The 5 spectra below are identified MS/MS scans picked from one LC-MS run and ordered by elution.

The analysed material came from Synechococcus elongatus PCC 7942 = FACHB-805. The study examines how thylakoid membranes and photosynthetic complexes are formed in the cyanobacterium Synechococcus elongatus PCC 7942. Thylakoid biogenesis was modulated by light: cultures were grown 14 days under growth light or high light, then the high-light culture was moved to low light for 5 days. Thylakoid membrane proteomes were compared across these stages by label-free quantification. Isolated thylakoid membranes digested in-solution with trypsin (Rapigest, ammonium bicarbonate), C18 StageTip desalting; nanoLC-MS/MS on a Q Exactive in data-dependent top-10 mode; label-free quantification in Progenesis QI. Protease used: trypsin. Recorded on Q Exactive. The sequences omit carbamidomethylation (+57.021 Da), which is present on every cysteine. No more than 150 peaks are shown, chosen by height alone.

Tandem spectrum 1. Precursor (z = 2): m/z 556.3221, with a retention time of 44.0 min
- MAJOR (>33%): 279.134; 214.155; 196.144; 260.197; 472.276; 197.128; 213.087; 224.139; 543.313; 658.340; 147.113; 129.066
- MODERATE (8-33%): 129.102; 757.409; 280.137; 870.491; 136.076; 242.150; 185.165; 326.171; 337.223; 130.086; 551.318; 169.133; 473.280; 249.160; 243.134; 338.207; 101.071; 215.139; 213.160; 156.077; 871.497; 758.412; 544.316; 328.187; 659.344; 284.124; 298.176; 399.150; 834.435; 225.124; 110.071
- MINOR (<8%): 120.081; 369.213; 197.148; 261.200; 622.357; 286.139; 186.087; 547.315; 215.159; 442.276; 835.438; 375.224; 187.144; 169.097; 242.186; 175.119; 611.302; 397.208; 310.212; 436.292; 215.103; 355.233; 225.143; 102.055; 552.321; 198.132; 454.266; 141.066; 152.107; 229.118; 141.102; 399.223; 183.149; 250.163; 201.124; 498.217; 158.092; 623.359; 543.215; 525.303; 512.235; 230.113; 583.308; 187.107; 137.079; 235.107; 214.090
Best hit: QIIVDAPDIK - 0.99
Mods: none
Calculated mass: 1110.6285 Da
Neutral mass: 1110.630 Da
Identified fragments:
147.113 y1
260.197 y2
375.224 y3
472.276 y4
543.313 y5
658.340 y6
757.409 y7
870.491 y8
242.150 b2
355.233 b3
129.102 y1-H2O
130.086 y1-NH3
242.186 y2-H2O
454.266 y4-H2O
525.303 y5-H2O
224.139 b2-H2O
225.124 b2-NH3
337.223 b3-H2O
338.207 b3-NH3
436.292 b4-H2O
551.318 b5-H2O
622.357 b6-H2O
834.435 b8-H2O
101.071 a1
214.155 a2
547.315 precursor-H2O++
141.102 internal AP-CO
169.097 internal AP
185.165 internal IV-CO
187.107 internal VD-CO
201.124 internal DI-CO
213.087 internal PD
213.160 internal IV
215.103 internal VD
229.118 internal DI
284.124 internal DAP
286.139 internal VDA
326.171 internal PDI
328.187 internal IVD
397.208 internal APDI
399.150 internal DAPD
399.223 internal IVDA
214.090 internal PD isotope
215.159 a2 isotope
225.143 b2-H2O isotope
261.200 y2 isotope
473.280 y4 isotope
544.316 y5 isotope
552.321 b5-H2O isotope
623.359 b6-H2O isotope
659.344 y6 isotope
758.412 y7 isotope
835.438 b8-H2O isotope
871.497 y8 isotope

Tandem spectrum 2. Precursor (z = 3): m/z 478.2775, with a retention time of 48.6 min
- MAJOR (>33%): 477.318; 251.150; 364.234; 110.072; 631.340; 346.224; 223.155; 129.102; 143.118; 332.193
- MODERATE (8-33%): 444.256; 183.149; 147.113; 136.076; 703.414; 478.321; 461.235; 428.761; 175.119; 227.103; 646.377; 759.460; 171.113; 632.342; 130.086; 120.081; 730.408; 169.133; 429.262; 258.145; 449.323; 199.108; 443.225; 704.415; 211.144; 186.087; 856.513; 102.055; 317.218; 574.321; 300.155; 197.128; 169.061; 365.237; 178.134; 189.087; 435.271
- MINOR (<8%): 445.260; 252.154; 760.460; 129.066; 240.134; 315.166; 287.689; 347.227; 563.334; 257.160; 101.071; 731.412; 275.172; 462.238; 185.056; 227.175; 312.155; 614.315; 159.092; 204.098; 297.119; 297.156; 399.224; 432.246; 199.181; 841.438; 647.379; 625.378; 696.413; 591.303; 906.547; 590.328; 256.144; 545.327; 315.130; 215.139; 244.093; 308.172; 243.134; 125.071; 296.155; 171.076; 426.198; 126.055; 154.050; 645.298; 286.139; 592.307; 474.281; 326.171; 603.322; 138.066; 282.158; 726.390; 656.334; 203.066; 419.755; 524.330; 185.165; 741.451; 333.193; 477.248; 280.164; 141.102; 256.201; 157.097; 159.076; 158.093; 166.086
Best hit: HLILPEVGLEGQK - 0.99
Mods: none
Calculated mass: 1431.8086 Da
Neutral mass: 1431.811 Da
Identified fragments:
147.113 y1
275.172 y2
332.193 y3
461.235 y4
574.321 y5
631.340 y6
730.408 y7
251.150 b2
364.234 b3
287.689 b5++
703.414 b6
129.102 y1-H2O
130.086 y1-NH3
257.160 y2-H2O
258.145 y2-NH3
315.166 y3-NH3
443.225 y4-H2O
614.315 y6-NH3
841.438 y8-H2O
346.224 b3-H2O
223.155 a2
143.118 internal GL-CO
157.097 internal VG
158.093 internal GQ-CO
171.113 internal GL
183.149 internal LP-CO
186.087 internal GQ
199.108 internal PE-CO
199.181 internal LI-CO
211.144 internal LP
215.139 internal LE-CO
227.103 internal PE
227.175 internal LI
243.134 internal LE
286.139 internal EVG
297.119 internal EGQ-H2O
300.155 internal GLE
315.130 internal EGQ
326.171 internal PEV
399.224 internal EVGL
101.071 immonium Q
102.055 immonium E
110.072 immonium H
252.154 b2 isotope
333.193 y3 isotope
347.227 b3-H2O isotope
365.237 b3 isotope
462.238 y4 isotope
632.342 y6 isotope
704.415 b6 isotope
731.412 y7 isotope

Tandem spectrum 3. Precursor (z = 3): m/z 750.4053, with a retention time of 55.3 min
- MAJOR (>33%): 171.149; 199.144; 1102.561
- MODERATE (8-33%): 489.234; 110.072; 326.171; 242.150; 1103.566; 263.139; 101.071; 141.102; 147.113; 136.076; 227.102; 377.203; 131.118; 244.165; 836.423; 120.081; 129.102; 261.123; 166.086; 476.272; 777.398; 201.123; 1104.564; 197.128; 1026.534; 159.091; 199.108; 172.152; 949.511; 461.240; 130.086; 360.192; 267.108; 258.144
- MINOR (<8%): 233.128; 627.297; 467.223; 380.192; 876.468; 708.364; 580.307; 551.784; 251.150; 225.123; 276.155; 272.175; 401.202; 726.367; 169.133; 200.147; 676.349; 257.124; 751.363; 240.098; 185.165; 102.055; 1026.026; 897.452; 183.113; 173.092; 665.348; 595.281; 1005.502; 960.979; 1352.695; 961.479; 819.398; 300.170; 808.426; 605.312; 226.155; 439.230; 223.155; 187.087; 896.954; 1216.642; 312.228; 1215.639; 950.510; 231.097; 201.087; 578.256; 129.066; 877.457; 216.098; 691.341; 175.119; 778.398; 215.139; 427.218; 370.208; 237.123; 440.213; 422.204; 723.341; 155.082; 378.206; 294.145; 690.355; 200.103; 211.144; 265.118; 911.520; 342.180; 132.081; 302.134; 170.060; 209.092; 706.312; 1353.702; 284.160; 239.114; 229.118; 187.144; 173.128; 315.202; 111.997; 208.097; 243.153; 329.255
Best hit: VVLQQSLEHLPEVTAEVTEK - 0.99
Mods: none
Calculated mass: 2248.1951 Da
Neutral mass: 2248.194 Da
Identified fragments:
147.113 y1
276.155 y2
377.203 y3
476.272 y4
605.312 y5
676.349 y6
777.398 y7
876.468 y8
1005.502 y9
1102.561 y10
551.784 y10++
1215.639 y11
1352.695 y12
1026.026 y18++
199.144 b2
312.228 b3
129.102 y1-H2O
130.086 y1-NH3
258.144 y2-H2O
896.954 y16-NH3++
960.979 y17-NH3++
171.149 a2
302.134 internal TAE
326.171 internal PEV
370.208 internal LQQ
380.192 internal LEH
401.202 internal EVTA
427.218 internal PEVT
467.223 internal SLEH
627.297 internal PEVTAE
101.071 immonium Q
102.055 immonium E
110.072 immonium H
172.152 a2 isotope
200.147 b2 isotope
378.206 y3 isotope
778.398 y7 isotope
897.452 y16-NH3++ isotope
961.479 y17-NH3++ isotope
1026.534 y18++ isotope
1103.566 y10 isotope
1104.564 y10 2nd isotope
1216.642 y11 isotope
1353.702 y12 isotope

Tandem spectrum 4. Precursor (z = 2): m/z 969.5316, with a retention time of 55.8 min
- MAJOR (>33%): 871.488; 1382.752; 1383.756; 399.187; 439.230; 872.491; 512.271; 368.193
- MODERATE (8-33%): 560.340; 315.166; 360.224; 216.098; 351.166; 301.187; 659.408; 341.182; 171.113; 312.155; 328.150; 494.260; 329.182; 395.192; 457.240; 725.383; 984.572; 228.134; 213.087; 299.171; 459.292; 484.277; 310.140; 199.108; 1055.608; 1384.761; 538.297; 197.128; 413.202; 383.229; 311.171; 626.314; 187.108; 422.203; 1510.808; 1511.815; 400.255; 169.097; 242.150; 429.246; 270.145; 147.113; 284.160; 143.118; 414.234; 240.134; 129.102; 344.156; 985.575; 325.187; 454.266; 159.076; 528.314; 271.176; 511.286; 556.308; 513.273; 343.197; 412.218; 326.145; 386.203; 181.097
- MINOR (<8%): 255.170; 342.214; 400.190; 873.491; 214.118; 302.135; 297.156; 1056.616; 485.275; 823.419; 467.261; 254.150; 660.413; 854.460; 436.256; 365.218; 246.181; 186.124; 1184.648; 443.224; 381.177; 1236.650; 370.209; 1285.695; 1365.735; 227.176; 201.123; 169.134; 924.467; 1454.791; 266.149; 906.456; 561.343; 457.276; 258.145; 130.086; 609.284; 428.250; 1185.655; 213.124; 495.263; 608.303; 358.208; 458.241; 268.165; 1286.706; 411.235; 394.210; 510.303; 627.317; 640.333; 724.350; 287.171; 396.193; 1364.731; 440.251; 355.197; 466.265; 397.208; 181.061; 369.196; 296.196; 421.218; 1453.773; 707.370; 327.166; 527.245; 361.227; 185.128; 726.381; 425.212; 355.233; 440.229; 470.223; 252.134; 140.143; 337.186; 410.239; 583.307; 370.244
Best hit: VSAGLGAPTEALPDVTVNVK - 0.99
Mods: none
Calculated mass: 1937.0470 Da
Neutral mass: 1937.049 Da
Identified fragments:
147.113 y1
246.181 y2
360.224 y3
459.292 y4
560.340 y5
659.408 y6
871.488 y8
984.572 y9
1055.608 y10
1184.648 y11
1285.695 y12
1382.752 y13
1510.808 y15
187.108 b2
258.145 b3
315.166 b4
428.250 b5
556.308 b7
129.102 y1-H2O
130.086 y1-NH3
342.214 y3-H2O
343.197 y3-NH3
854.460 y8-NH3
1364.731 y13-H2O
1365.735 y13-NH3
169.097 b2-H2O
240.134 b3-H2O
297.156 b4-H2O
410.239 b5-H2O
467.261 b6-H2O
538.297 b7-H2O
287.171 a4
400.255 a5
528.314 a7
216.098 internal SAG
228.134 internal GLG
242.150 internal AGL
252.134 internal APT-H2O
270.145 internal APT
299.171 internal AGLG
302.135 internal TEA
310.140 internal PTE-H2O
312.155 internal PDV
327.166 internal GAPT
328.150 internal PTE
329.182 internal SAGL
397.208 internal ALPD
399.187 internal APTE
413.202 internal PDVT
414.234 internal VTVN
512.271 internal PTEAL
626.314 internal PDVTVN
361.227 y3 isotope
400.190 internal APTE isotope
513.273 internal PTEAL isotope
561.343 y5 isotope
627.317 internal PDVTVN isotope
660.413 y6 isotope
872.491 y8 isotope
873.491 y8 2nd isotope
985.575 y9 isotope
1056.616 y10 isotope
1185.655 y11 isotope
1286.706 y12 isotope
1383.756 y13 isotope
1384.761 y13 2nd isotope
1511.815 y15 isotope

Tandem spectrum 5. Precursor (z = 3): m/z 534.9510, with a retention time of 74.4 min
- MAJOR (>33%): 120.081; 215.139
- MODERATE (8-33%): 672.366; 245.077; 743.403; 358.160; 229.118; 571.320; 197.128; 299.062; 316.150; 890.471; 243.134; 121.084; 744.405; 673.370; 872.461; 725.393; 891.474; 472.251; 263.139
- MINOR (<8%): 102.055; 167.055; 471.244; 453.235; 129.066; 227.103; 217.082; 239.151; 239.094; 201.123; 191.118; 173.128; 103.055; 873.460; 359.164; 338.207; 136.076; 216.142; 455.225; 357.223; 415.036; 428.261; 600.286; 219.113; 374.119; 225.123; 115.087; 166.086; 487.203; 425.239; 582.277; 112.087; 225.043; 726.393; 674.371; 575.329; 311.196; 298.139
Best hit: EILDEIFATVRPEA - 0.99
Mods: none
Calculated mass: 1601.8301 Da
Neutral mass: 1601.831 Da
Identified fragments:
316.150 y3
472.251 y4
571.320 y5
672.366 y6
743.403 y7
890.471 y8
243.134 b2
471.244 b4
600.286 b5
298.139 y3-H2O
455.225 y4-NH3
725.393 y7-H2O
872.461 y8-H2O
225.123 b2-H2O
338.207 b3-H2O
453.235 b4-H2O
582.277 b5-H2O
102.055 a1
215.139 a2
173.128 internal TV-CO
191.118 internal FA-CO
201.123 internal TV
217.082 internal DE-CO
219.113 internal FA
227.103 internal PE
229.118 internal LD
245.077 internal DE
357.223 internal TVR
358.160 internal LDE
428.261 internal ATVR
112.087 immonium R-NH3
120.081 immonium F
121.084 immonium F isotope
216.142 a2 isotope
359.164 internal LDE isotope
673.370 y6 isotope
674.371 y6 2nd isotope
726.393 y7-H2O isotope
744.405 y7 isotope
873.460 y8-H2O isotope
891.474 y8 isotope